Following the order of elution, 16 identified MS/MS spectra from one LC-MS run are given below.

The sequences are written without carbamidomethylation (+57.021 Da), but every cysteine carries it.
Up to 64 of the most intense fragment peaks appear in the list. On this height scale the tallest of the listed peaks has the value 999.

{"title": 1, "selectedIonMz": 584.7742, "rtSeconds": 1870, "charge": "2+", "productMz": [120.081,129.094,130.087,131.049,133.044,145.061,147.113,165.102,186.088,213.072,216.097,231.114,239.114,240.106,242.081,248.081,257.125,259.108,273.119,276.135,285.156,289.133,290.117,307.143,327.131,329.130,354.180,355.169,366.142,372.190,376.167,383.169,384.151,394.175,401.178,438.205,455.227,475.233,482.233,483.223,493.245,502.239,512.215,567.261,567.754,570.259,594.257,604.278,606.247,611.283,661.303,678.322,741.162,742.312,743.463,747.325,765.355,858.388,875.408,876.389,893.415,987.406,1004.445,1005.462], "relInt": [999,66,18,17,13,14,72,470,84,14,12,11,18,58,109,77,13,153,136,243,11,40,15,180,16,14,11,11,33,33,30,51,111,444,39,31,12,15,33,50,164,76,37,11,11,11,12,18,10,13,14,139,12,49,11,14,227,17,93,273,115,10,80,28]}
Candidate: FQQSGQVSCK, high
Peaks accounted for:
120.081 imm(F)
394.175 y3
876.389 y8-NH3
276.135 b2
765.355 y7
307.143 y2
493.245 y4
259.108 b2-NH3
678.322 y6
273.119 internal QSG
893.415 y8
875.408 y8-H2O
186.088 internal GQ
502.239 y9-H2O++
147.113 y1
289.133 y2-H2O
401.178 internal QQSG
372.190 internal SGQV
438.205 y8-H2O++
376.167 y3-H2O
130.087 y1-NH3
604.278 y5-NH3
475.233 y4-H2O
290.117 y2-NH3
661.303 y6-NH3
145.061 internal SG
133.044 imm(C(cam))
257.125 internal QQ
216.097 internal QS
285.156 internal GQV

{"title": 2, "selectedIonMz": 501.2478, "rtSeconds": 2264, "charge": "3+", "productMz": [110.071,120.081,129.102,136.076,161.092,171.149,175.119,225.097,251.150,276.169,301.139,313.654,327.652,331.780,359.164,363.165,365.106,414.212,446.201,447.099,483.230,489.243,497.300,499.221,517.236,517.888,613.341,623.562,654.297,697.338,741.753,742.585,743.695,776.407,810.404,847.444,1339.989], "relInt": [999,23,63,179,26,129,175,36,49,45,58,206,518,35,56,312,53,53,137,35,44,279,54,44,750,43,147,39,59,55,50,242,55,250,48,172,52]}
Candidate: RSDSAHAYIHSTR with an M+1 precursor, high
Peaks accounted for:
110.071 imm(H)
517.236 b5
327.652 b6++
489.243 a5
776.407 y6
136.076 imm(Y)
175.119 y1
847.444 y7
613.341 y5
446.201 b4
654.297 b6
359.164 b3
414.212 internal YIH
251.150 internal IH
276.169 y2
499.221 b5-H2O
483.230 y4-NH3
225.097 internal HS

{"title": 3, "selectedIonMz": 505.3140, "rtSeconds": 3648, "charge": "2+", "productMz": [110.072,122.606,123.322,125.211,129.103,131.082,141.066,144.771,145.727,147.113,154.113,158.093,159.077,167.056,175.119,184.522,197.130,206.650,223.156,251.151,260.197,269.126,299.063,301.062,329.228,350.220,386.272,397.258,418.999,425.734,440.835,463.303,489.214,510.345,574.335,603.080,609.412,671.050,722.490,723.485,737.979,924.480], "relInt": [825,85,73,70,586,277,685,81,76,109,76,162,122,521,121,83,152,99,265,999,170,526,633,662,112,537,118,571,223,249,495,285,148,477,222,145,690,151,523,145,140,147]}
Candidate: GTQIVLHLK with an M+1 precursor, high
Peaks accounted for:
110.072 imm(H)
609.412 y5
141.066 b2-H2O
129.103 y1-H2O
397.258 y3
350.220 internal VLH
269.126 b3-H2O
722.490 y6
510.345 y4
463.303 internal IVLH
131.082 a2
260.197 y2
159.077 b2
147.113 y1

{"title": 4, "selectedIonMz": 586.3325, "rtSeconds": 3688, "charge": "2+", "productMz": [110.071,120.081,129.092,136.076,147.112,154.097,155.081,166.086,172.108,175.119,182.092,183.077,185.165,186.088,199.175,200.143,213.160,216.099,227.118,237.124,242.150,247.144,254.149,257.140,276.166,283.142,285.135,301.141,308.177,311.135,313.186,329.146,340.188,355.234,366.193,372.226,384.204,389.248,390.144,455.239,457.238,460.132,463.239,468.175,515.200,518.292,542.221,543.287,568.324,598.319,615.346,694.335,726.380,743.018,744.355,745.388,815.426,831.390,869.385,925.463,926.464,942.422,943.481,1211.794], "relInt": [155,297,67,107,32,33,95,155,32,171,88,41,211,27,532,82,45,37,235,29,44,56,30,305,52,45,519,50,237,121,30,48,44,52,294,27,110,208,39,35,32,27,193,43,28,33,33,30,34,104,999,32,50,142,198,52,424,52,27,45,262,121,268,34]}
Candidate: LIQAEPEITR with an M+2 precursor, high
Peaks accounted for:
615.346 y5
815.426 y7
943.481 y8
926.464 y8-NH3
308.177 y5++
389.248 y3
463.239 y8-H2O++
175.119 y1
311.135 internal QAE-H2O
598.319 y5-NH3
276.166 y2
355.234 b3
726.380 y6-H2O
329.146 internal QAE
340.188 internal PEI
518.292 y4
313.186 internal IQA
372.226 y3-NH3

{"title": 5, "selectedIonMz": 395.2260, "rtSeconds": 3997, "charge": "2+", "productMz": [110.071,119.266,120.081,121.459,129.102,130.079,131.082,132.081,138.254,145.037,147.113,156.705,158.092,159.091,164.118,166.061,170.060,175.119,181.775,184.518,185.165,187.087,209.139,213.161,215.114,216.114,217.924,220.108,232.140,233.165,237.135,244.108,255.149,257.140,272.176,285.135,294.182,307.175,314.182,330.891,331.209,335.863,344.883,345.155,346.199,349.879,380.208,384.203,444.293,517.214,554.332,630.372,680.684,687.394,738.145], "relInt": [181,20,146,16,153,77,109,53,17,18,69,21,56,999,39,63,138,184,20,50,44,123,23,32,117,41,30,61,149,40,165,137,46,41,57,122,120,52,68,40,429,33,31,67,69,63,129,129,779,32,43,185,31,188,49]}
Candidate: TGWIVGR with an M+1 precursor, high
Peaks accounted for:
159.091 imm(W)
444.293 y4
331.209 y3
687.394 y6
630.372 y5
175.119 y1
232.140 y2
244.108 internal GW
215.114 y2-NH3
131.082 a2
314.182 y3-NH3
345.155 b3
158.092 y1-NH3
307.175 y5-NH3++
185.165 internal IV-CO
216.114 internal GW-CO
213.161 internal IV

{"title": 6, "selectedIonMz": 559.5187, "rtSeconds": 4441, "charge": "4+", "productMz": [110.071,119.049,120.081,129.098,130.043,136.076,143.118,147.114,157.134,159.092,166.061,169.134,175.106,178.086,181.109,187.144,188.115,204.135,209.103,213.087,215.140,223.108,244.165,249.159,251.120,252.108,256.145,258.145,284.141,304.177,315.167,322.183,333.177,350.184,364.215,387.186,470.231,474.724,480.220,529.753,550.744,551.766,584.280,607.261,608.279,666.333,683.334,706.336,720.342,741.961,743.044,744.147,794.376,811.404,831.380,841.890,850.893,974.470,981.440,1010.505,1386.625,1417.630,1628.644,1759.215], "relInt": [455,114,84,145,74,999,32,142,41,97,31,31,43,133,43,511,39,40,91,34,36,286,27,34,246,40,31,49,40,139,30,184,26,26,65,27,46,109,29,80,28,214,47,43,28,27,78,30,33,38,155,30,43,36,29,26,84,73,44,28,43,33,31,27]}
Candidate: YSYLIHAPDAEYQVNHEGK with an M+1 precursor, high
Peaks accounted for:
136.076 imm(Y)
110.071 imm(H)
223.108 a2
147.114 y1
209.103 internal HA
974.470 y8
584.280 y5
470.231 y4
794.376 y7-NH3
181.109 internal HA-CO
1386.625 y12
204.135 y2
252.108 internal NH
811.404 y7
213.087 internal PD
720.342 y13-H2O++
315.167 y3-H2O
480.220 internal VNHE
666.333 y6-NH3
333.177 y3

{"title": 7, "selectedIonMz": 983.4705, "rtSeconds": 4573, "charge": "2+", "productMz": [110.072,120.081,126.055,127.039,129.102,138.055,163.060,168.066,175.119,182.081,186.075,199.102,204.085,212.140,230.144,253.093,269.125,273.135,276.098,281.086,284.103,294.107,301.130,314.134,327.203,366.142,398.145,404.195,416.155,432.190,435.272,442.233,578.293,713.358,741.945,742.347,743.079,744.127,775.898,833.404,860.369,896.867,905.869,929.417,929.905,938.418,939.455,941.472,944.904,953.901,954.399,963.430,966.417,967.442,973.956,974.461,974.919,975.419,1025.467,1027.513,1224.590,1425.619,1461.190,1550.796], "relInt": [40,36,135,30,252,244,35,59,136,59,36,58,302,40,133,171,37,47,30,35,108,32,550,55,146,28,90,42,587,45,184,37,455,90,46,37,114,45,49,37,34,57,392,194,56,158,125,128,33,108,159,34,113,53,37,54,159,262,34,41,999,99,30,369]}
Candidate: YHDPTKPTSPEYDLFR, fairly high
Peaks accounted for:
1224.590 y10
416.155 b3
301.130 b2
1550.796 y13
435.272 y3
253.093 internal HD
327.203 internal PTK
175.119 y1
939.455 y7
713.358 y5
398.145 b3-H2O
314.134 internal DPT
974.461 parent-H2O++
775.898 y13++
273.135 a2
110.072 imm(H)
442.233 internal DPTK
833.404 y14++
742.347 b6
120.081 imm(F)

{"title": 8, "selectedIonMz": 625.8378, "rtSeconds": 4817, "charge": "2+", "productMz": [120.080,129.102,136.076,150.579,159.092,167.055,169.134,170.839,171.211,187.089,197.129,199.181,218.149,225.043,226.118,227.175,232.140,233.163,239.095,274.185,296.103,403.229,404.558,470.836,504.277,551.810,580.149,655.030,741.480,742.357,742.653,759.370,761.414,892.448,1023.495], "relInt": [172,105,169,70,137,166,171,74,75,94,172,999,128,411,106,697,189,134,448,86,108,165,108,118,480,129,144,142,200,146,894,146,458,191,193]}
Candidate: IIMMGSITGQAK with an M+1 precursor, high
Peaks accounted for:
199.181 a2
227.175 b2
504.277 y5
761.414 y8
1023.495 y10
892.448 y9
403.229 y4
218.149 y2
129.102 y1-H2O

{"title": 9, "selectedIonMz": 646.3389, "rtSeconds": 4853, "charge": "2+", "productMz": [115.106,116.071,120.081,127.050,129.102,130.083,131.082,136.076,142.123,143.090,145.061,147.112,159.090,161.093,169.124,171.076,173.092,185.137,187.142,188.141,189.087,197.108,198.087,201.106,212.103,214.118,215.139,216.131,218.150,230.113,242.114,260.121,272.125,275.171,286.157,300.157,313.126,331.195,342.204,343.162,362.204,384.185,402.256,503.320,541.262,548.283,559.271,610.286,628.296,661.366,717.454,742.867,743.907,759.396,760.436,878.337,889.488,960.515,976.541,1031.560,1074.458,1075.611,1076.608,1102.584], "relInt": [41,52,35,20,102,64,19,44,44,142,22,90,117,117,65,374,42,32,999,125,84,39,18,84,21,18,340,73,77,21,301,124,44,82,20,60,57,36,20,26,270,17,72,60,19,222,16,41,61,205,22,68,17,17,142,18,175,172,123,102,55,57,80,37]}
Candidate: TSAAAEVLWSGAK with an M+1 precursor, high
Peaks accounted for:
171.076 b2-H2O
242.114 b3-H2O
362.204 y4
548.283 y5
661.366 y6
889.488 y8
960.515 y9
760.436 y7
260.121 b3
161.093 a2
159.090 imm(W)
129.102 y1-H2O
1031.560 y10
147.112 y1
189.087 b2
275.171 y3
218.150 y2
300.157 internal AEV
272.125 internal AAE
1102.584 y11
343.162 internal AAAE
145.061 internal SG
230.113 internal SAA
212.103 internal SAA-H2O
127.050 internal SG-H2O
342.204 internal EVL
214.118 internal AAA
384.185 b5-H2O

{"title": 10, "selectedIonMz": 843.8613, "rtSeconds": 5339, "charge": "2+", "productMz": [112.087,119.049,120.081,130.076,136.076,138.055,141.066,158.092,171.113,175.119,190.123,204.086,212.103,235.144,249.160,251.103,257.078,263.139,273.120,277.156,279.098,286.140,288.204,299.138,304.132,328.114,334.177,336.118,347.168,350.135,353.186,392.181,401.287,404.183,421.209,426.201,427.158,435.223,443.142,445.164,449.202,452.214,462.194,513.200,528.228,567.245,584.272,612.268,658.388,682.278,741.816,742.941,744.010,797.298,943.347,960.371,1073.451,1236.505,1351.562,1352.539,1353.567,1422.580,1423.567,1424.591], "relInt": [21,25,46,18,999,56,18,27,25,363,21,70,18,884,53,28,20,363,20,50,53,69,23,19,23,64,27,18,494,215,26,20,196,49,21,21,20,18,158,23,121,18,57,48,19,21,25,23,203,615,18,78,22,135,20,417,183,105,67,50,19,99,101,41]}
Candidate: YVADYIYDGYDGDR with an M+2 precursor, high
Peaks accounted for:
136.076 imm(Y)
235.144 a2
682.278 y6
347.168 y3
960.371 y8
175.119 y1
263.139 b2
350.135 internal ADY
1073.451 y9
797.298 y7
449.202 b4
1236.505 y10
1422.580 y12
286.140 internal VAD
462.194 y4
279.098 internal DY
249.160 internal YI-CO
277.156 internal YI
251.103 internal DY-CO
334.177 b3
158.092 y1-NH3
584.272 a5
171.113 internal VA
445.164 y4-NH3
612.268 b5
112.087 imm(R-NH3)
421.209 a4
273.120 y2-NH3
943.347 y8-NH3
392.181 internal DYI
528.228 y9-H2O++
336.118 internal YDG

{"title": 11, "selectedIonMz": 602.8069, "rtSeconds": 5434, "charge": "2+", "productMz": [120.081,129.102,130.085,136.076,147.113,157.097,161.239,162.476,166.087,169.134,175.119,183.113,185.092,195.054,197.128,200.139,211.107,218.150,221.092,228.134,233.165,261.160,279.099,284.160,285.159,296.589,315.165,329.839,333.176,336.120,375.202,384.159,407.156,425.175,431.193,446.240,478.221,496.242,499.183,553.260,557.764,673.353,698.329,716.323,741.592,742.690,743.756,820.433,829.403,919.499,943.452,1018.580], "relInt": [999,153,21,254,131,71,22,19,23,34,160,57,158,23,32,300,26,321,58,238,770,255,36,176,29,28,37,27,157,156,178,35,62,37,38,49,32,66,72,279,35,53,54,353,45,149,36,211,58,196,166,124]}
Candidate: FLNIYGYDAK with an M+1 precursor, high
Peaks accounted for:
120.081 imm(F)
233.165 a2
716.323 y6
218.150 y2
200.139 y2-H2O
553.260 y5
261.160 b2
136.076 imm(Y)
228.134 internal LN
375.202 b3
943.452 y8
333.176 y3
336.120 internal GYD
129.102 y1-H2O
147.113 y1
499.183 internal YGYD
496.242 y4
407.156 internal GYDA
829.403 y7
221.092 internal YG
315.165 y3-H2O
279.099 internal YD
130.085 y1-NH3

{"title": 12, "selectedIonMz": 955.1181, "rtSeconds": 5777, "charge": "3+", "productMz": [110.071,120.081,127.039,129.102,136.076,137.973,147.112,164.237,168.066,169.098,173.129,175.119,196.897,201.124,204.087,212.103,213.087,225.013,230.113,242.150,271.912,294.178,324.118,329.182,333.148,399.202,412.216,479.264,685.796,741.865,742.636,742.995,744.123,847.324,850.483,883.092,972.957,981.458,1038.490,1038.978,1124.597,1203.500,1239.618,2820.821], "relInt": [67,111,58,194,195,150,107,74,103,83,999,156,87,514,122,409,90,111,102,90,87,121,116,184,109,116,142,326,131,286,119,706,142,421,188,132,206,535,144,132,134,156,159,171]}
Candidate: SIQTELDNPGESSQHDSSTSGLINAFK with an M+1 precursor, fairly high
Peaks accounted for:
173.129 a2
981.458 y19++
201.124 b2
212.103 internal NP
479.264 y4
972.957 y19-NH3++
129.102 y1-H2O
329.182 b3
1239.618 y12
1038.490 y20++
412.216 b4-H2O
1124.597 y11
294.178 y2
120.081 imm(F)
147.112 y1
230.113 internal QT
242.150 internal IQ
110.071 imm(H)

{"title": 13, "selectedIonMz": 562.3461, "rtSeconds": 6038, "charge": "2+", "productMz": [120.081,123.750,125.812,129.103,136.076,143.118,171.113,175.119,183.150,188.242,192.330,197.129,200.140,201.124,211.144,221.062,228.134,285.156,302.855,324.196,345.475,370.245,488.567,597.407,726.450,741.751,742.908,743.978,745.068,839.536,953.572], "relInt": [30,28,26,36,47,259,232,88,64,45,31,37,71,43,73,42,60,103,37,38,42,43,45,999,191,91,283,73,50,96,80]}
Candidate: GLNLEPILVR, high
Peaks accounted for:
597.407 y5
143.118 a2
171.113 b2
726.450 y6
285.156 b3
839.536 y7
175.119 y1
953.572 y8
211.144 internal PI
200.140 internal LN-CO
183.150 internal PI-CO
228.134 internal LN
370.245 y3-NH3

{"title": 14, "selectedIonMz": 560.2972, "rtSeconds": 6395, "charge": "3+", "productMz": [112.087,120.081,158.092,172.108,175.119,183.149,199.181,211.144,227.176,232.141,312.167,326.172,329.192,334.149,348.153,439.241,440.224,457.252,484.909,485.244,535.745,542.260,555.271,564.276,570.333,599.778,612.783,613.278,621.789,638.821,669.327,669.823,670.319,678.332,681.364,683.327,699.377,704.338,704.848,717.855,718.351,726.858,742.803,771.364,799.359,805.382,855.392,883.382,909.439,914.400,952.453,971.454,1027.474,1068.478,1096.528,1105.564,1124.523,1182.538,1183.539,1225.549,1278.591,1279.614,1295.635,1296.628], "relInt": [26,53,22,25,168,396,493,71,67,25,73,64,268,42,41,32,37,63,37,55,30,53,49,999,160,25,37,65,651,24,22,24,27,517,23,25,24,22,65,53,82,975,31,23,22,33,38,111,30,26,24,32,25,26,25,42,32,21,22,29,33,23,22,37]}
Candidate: LIPLDGTFTEIQPGR with a sodium ion in place of a proton (+21.982 Da) (unlocalised), fairly high
Peaks accounted for:
726.858 y13++
621.789 y11++
678.332 y12++
199.181 a2
183.149 internal IP-CO
329.192 y3
175.119 y1
570.333 y5
718.351 y13-NH3++
312.167 y3-NH3
211.144 internal IP
227.176 b2
613.278 y11-NH3++
457.252 y4
485.244 y13+++ iso1
717.855 y13-H2O++
120.081 imm(F)
1105.564 y10
348.153 internal PLD(na)
484.909 y13+++
612.783 y11-H2O++
440.224 y4-NH3
439.241 y4-H2O
1225.549 y11-NH3
670.319 y12-NH3++ iso1
112.087 imm(R-NH3)
232.141 y2
669.823 y12-NH3++
699.377 y6
681.364 y6-H2O
158.092 y1-NH3
669.327 y12-H2O++

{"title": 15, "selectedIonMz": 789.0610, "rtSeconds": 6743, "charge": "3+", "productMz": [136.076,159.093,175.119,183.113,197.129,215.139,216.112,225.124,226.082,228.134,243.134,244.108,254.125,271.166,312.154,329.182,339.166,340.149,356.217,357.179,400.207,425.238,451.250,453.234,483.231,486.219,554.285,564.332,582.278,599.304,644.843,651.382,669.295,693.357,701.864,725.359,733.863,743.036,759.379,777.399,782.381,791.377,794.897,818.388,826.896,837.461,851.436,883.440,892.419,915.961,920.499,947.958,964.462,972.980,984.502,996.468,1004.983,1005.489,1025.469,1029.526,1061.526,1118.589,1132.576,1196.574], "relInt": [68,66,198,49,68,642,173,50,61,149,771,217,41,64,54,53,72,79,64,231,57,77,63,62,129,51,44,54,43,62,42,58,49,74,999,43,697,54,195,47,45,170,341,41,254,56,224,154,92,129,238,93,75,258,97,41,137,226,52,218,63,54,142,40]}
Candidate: LEINELAN(deam)NRPDM(ox)WSLYIR with an M+1 precursor, fairly high
Peaks accounted for:
701.864 y11-CH4SO++
243.134 b2
733.863 y11++
215.139 a2
794.897 y13-CH4SO++
972.980 y16-CH4SO++
826.896 y13++
920.499 y7-CH4SO
357.179 internal EIN
1005.489 y16++ iso1
851.436 y14-CH4SO++
1029.526 y17-CH4SO++
175.119 y1
759.379 y12-CH4SO++
791.377 y12++
883.440 y14++
228.134 internal IN
1132.576 y9-CH4SO
1004.983 y16++
483.231 internal N(deam)NRP
915.961 y15-CH4SO++
984.502 y7
947.958 y15++
339.166 internal EIN-H2O
136.076 imm(Y)
159.093 imm(W)
356.217 b3
1061.526 y17++
453.234 b4-NH3
599.304 b5
651.382 y5
837.461 y6
486.219 internal EINE
225.124 b2-H2O
582.278 b5-NH3
818.388 y13-NH3++
996.468 y16-NH3++
1196.574 y9

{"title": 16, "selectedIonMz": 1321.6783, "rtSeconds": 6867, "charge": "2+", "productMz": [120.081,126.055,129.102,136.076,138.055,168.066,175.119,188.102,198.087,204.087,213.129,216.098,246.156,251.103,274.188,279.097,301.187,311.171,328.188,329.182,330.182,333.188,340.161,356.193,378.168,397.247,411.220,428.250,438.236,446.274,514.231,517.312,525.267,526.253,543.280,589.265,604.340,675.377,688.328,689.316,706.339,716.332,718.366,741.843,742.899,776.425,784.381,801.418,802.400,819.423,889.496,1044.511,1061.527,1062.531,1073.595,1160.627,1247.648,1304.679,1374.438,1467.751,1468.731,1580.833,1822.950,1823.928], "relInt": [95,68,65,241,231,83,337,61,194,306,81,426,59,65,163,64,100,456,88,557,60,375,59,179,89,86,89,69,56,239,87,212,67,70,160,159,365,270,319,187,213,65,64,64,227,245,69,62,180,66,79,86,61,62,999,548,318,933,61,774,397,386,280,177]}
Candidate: NTIVN(deam)YINQLYGSSPSLTASALSAR with an M+1 precursor, fairly high
Peaks accounted for:
1073.595 y11
1304.679 y14
1467.751 y15
329.182 b3
1160.627 y12
311.171 b3-H2O
216.098 b2
1580.833 y16
333.188 y3
604.340 y6
175.119 y1
688.328 b6-H2O
1247.648 y13
1822.950 y18
675.377 y7
776.425 y8
136.076 imm(Y)
446.274 y4
706.339 b6
517.312 y5
198.087 b2-H2O
689.316 b6-NH3
802.400 b7-NH3
356.193 internal INQ
543.280 b5
301.187 a3
378.168 internal VN(deam)Y
411.220 b4-NH3
328.188 internal IVN(deam)
1044.511 b9-NH3
526.253 b5-NH3
428.250 b4
525.267 b5-H2O
819.423 b7
251.103 internal N(deam)Y-CO
279.097 internal N(deam)Y
801.418 b7-H2O
1062.531 b9 iso1
188.102 a2
1061.527 b9
246.156 y2

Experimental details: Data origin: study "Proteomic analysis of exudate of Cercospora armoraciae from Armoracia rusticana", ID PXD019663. The origin of the sample is Cercospora armoraciae. Recorded for this sample: material: hyphal exudate droplets; medium: potato dextrose agar; time: 20 days growth. Enzyme used for proteolysis: trypsin. The instrument was Orbitrap Fusion Lumos.